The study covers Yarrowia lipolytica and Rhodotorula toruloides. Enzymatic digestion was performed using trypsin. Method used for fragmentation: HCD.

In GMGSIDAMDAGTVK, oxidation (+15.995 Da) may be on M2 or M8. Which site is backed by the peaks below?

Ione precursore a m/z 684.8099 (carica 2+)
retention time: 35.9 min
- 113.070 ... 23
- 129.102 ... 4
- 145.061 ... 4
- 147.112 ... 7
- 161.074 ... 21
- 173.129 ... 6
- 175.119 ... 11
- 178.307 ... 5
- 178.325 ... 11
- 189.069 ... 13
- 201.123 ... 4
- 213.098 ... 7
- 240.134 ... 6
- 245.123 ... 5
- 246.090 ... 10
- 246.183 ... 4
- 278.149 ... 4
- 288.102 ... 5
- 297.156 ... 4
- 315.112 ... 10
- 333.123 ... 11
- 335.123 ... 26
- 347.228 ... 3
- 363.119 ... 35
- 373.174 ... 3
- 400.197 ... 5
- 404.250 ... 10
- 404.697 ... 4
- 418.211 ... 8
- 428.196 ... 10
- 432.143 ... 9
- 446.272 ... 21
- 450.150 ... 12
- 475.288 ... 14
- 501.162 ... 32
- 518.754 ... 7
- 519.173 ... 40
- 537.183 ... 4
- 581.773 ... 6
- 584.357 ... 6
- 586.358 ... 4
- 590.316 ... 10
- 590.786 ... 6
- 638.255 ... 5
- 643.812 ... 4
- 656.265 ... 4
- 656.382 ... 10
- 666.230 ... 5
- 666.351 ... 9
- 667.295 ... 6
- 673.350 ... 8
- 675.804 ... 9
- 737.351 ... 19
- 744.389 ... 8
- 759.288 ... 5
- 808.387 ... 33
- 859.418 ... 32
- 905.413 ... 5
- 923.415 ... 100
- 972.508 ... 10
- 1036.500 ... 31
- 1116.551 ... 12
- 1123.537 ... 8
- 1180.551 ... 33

The site turns out to be M8: GMGSIDAM(+15.99)DAGTVK. Take y8 at 808.387, y9 at 923.415 and y12 at 1180.551: this evidence fits M8 and not M2.

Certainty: 99%
What each peak is: y9 at 923.415, y8 at 808.387, y12 at 1180.551, y9-CH4SO at 859.418, y10 at 1036.500, a2 at 161.074, y7 at 737.351, y5 at 475.288, b2 at 189.069, y12-CH4SO at 1116.551, b4 at 333.123, b4-H2O at 315.112, y4 at 404.250, b3 at 246.090, y6 at 590.316, b5-H2O at 428.196, prec-H2O^2+ at 675.804, y11 at 1123.537, y8-CH4SO at 744.389, y7-CH4SO at 673.350, y10^2+ at 518.754, y1 at 147.112, internal SI-CO at 173.129, y12^2+ at 590.786, y12-H2O^2+ at 581.773, y9-H2O at 905.413, y1-H2O at 129.102, y2 at 246.183, internal SI at 201.123, internal GS at 145.061, y8^2+ at 404.697, internal GSID at 373.174, y3 at 347.228